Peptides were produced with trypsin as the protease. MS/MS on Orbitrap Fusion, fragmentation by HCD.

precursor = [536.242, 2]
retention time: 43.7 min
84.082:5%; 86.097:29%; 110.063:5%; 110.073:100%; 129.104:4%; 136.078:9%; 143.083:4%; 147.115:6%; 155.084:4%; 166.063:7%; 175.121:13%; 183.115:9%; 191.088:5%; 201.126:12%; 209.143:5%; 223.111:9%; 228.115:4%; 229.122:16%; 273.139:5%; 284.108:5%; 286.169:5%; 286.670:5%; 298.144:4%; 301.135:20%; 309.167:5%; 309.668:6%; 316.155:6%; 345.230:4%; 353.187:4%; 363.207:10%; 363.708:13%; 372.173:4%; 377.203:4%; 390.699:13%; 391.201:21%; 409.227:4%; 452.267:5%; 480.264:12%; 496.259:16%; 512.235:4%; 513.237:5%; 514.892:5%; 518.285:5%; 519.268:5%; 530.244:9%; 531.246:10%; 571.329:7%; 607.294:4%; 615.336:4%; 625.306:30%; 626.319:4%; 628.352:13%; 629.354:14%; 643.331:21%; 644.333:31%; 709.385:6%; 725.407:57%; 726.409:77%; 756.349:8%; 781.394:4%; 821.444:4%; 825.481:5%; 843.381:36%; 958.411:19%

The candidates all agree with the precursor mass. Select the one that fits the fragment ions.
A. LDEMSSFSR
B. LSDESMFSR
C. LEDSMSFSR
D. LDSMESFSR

Answer D: LDSMESFSR. The number of matched b and y ions is 6 for A, 6 for B, 4 for C and 9 for D.

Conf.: 99%
Annotated peaks: L/I immonium = 86.097, y(1) = 175.121, a(2) = 201.126, b(2) = 229.122, b(3)-H2O = 298.144, b(3) = 316.155, y(3) = 409.227, y(4) = 496.259, y(5)-H2O = 607.294, y(5) = 625.306, y(6) = 756.349, y(7) = 843.381, y(8) = 958.411
Apparently also in the isolation window: YHASAIHVPGPEVAR [z=3] - b(2) = 301.135, y(3) = 345.230, b(3) = 372.173, b(5) = 530.244, y(5) = 571.329, y(6) = 628.352, b(6) = 643.331, y(7) = 725.407